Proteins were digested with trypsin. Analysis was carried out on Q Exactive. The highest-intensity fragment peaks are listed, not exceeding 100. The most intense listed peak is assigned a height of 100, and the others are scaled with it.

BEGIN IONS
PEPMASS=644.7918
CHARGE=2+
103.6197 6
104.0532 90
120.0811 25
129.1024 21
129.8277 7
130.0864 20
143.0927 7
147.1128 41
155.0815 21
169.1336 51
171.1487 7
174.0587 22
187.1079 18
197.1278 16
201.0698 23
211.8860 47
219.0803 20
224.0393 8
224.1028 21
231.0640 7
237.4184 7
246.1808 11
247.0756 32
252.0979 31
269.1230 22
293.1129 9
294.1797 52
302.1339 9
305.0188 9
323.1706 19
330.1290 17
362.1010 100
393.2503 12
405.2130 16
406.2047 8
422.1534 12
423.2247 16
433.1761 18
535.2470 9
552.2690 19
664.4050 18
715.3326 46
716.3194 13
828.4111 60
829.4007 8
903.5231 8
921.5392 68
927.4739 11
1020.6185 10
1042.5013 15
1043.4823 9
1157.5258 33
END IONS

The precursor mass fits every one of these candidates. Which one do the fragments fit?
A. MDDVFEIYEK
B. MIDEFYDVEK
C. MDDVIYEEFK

Answer: C
Matched ions (b and y): 7 for A, 2 for B and 11 for C.

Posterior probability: 99%
Annotation: 104.0532 -> immonium M, 120.0811 -> immonium F, 129.1024 -> y1-H2O, 130.0864 -> y1-NH3, 147.1128 -> y1, 219.0803 -> a2, 247.0756 -> b2, 293.1129 -> int. YE, 294.1797 -> y2, 330.1290 -> int. DDV, 362.1010 -> b3, 405.2130 -> y3-H2O, 406.2047 -> y3-NH3, 422.1534 -> int. YEE, 423.2247 -> y3, 535.2470 -> y4-NH3, 552.2690 -> y4, 715.3326 -> y5, 828.4111 -> y6, 927.4739 -> y7, 1042.5013 -> y8, 1157.5258 -> y9